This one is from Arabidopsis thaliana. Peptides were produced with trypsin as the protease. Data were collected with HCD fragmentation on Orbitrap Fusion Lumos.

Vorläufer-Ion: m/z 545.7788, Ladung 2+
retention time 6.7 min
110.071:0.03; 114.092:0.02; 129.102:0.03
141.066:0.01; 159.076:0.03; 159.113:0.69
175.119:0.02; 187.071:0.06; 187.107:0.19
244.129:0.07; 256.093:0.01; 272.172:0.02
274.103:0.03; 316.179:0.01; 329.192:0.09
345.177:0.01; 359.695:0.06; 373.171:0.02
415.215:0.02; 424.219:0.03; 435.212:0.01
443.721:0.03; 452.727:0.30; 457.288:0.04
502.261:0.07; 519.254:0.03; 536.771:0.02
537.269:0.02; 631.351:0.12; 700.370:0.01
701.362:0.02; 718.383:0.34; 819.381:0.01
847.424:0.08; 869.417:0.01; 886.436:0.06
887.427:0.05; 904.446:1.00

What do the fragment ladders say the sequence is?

Precursor at m/z 545.7788 and 2+, hence neutral mass 1089.543 Da.

Here is the y series, read from the C-terminus and starting from water plus a proton (19.018):
y1 175.119: +156.101 = R
y2 272.172: +97.053 = P
y3 329.192: +57.020 = G
y4 457.288: +128.096 = K
y6 631.351: +174.063 = perhaps S + S
y7 718.383: +87.032 = S
y8 847.424: +129.041 = E
y9 904.446: +57.022 = G
The last y ion falls 186.10 short of MH+, which corresponds to a gap, perhaps S + V

The b series is read from the N-terminus and starts from a proton (1.007):
b2 187.107: +186.100 = a gap, perhaps S + V
b3 244.129: +57.022 = G
b4 373.171: +129.042 = E
b 819.381: +446.210 = residues left unassigned
From the final b ion to the full peptide (MH+, water subtracted): 253.16 = a gap, perhaps P + R

From these steps alone: [gap 186.100]GES[gap 174.063]KGPR.

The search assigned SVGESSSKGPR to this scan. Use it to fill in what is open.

SV weighs 186.100, for the gap of 186.100.
SS weighs 174.064, for the gap of 174.063.
Peptide mass: 1089.541 Da (calculated).

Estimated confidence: 99%
Peak labels: 175.119 y1; 272.172 y2; 329.192 y3; 457.288 y4; 631.351 y6; 316.179 y6(2+); 718.383 y7; 359.695 y7(2+); 847.424 y8; 424.219 y8(2+); 904.446 y9; 452.727 y9(2+); 502.261 y10(2+); 187.107 b2; 244.129 b3; 373.171 b4; 819.381 b9; 700.370 y7-H2O; 701.362 y7-NH3; 415.215 y8-H2O(2+); 886.436 y9-H2O; 887.427 y9-NH3; 443.721 y9-H2O(2+); 159.113 a2; 345.177 a4; 536.771 precursor-H2O(2+); 537.269 precursor-NH3(2+); 159.076 GE-CO internal; 187.071 GE internal; 256.093 GES-H2O internal; 274.103 GES internal